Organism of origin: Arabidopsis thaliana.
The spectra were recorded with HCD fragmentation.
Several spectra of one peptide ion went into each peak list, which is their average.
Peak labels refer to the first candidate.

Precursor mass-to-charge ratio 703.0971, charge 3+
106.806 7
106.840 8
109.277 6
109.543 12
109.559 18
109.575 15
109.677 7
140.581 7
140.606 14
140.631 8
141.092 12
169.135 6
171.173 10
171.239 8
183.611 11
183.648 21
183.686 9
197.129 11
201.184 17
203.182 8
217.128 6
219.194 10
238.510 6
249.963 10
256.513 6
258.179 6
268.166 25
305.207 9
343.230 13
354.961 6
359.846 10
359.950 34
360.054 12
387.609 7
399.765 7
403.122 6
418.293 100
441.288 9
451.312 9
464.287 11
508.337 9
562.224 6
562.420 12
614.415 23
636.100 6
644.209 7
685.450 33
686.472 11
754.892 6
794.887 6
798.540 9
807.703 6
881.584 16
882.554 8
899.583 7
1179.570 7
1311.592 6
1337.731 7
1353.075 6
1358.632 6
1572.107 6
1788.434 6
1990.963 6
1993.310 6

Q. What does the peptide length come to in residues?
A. A total of 14 residues.

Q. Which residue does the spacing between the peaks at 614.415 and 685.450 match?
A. The residue mass of alanine (A) is 71.037, which matches the gap of 71.035.

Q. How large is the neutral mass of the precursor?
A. Taking the proton mass 1.00728 off the m/z and then multiplying by 3 gives 2106.269 Da.

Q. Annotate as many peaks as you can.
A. y1 +K[iTRAQ8plex] at 451.312; y2 +G at 508.337; b1 +[iTRAQ8plex]-I at 418.293; b3 +PV at 614.415; b4 +A at 685.450; b5 +L at 798.540; b6 +T at 899.583; b6-H2O at 881.584; int. PVA at 268.166; tag ion at 305.207

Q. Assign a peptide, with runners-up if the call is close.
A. [iTRAQ8plex]-IPVALTLLLNSC[Carbamidomethyl]GK[iTRAQ8plex] (very high, 99%)

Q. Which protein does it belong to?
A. Putative lipid-binding protein At4g00165 (At4g00165, Q8RW93), residues 107 to 120.

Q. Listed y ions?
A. y1 and y2.

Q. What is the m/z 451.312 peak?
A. Peak at m/z 451.312, assigned y1: the last residue (K), charge 1+.